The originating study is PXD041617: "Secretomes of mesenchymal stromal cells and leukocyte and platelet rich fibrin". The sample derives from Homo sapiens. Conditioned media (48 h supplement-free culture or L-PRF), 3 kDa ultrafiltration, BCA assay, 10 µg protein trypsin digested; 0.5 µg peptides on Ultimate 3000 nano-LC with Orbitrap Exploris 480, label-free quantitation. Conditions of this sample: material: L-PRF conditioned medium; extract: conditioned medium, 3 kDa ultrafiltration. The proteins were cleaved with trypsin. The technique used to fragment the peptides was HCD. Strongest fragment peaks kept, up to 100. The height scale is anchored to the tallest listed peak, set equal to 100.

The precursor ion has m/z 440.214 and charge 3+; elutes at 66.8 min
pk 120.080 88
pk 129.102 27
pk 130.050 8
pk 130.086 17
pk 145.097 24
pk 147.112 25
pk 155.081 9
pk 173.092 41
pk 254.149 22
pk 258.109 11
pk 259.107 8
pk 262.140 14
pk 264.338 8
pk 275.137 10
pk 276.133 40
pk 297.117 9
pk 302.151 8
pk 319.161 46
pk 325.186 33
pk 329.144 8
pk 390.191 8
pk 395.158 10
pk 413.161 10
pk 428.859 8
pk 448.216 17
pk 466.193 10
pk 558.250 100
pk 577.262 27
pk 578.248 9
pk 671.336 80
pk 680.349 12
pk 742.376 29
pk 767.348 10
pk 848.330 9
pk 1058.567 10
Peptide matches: {"TAFQEALD[Dehydrated]AAGDK": 0.85, "something unlisted": 0.15}
Modified residues: dehydration on D8
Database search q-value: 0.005
From protein: Thioredoxin (TXN, P10599)
Residues: 9-21
Species: Homo sapiens
Neutral mass: 1317.620 Da
Order taken from the database: T1-A2, F3-Q4, D8-A10
Fragment ions: 558.250 (y6), 120.080 (imm F), 671.336 (y7), 319.161 (y3), 173.092 (b2), 276.133 (internal FQ), 742.376 (y8), 129.102 (y1-H2O), 577.262 (b5), 147.112 (y1), 145.097 (a2), 130.086 (y1-NH3), 448.216 (b4), 262.140 (y2), 258.109 (internal QE), 155.081 (b2-H2O), 297.117 (internal D[Dehydrated]AAG), 329.144 (internal QEA), 302.151 (b3-H2O)